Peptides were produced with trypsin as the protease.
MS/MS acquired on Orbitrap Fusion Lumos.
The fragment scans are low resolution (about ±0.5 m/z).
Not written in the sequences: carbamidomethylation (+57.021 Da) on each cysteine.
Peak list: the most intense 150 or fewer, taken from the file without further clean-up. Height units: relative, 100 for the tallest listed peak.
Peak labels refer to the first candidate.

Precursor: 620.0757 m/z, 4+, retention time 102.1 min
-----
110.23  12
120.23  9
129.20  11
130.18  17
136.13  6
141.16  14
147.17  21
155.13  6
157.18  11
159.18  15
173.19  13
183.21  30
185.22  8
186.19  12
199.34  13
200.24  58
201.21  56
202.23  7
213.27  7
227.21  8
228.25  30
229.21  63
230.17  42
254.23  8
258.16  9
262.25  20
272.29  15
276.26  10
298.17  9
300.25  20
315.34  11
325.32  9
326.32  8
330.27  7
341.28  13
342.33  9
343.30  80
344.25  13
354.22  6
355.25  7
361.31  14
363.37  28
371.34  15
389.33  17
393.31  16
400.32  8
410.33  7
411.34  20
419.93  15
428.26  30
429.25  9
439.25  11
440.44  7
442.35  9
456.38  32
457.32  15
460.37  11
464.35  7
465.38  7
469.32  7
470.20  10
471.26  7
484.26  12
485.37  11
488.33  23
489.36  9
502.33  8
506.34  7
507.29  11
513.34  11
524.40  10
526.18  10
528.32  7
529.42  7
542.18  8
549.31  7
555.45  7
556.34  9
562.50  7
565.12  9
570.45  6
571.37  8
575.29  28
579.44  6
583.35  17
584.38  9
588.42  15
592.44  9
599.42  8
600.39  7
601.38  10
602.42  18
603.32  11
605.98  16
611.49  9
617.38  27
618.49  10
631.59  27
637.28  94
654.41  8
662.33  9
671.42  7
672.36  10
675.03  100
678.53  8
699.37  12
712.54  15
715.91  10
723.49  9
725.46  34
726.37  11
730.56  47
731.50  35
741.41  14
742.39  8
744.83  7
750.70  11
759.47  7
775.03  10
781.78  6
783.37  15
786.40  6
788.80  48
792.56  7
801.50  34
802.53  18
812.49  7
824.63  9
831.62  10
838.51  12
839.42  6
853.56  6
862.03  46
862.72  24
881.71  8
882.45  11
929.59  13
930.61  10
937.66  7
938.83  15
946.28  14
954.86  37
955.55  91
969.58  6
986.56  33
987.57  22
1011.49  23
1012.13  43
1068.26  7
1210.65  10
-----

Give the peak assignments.
y1+ +K 147.17; y2+ +D 262.25; y3+ +V 361.31; y4+ +V 460.37; y5+ +Q 588.42; y6+ +H 725.46; y7+ +I 838.51; y8+ +V 937.66; y8++ 469.32; y10++ +GE 562.50; y11+ +S 1210.65; y11++ 605.98; y14++ +DHL 788.80; y15++ +F 862.03; y16++ +W 954.86; y16+++ 637.28; y17+++ +I 675.03; y18++ +I 1068.26; b2+ +LD 229.21; b3+ +N 343.30; b4+ +I 456.38; y1-H2O+ 129.20; y1-NH3+ 130.18; y5-H2O+ 570.45; y5-NH3+ 571.37; a3+ 315.34; y4-H2O+ or y12+++ 442.35; imm H 110.23; imm F 120.23; imm W 159.18; y6+ isotope 726.37; y7+ isotope 839.42

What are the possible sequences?
LDNIIWFDHLSGEVIHQVVDK
Conf.: 99%
Competing matches: nothing close

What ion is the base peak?
m/z 675.03, ion y17+++, the last 17 residues (IWFDHLSGEVIHQVVDK), charge 3+.

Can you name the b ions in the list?
b2, b3 and b4.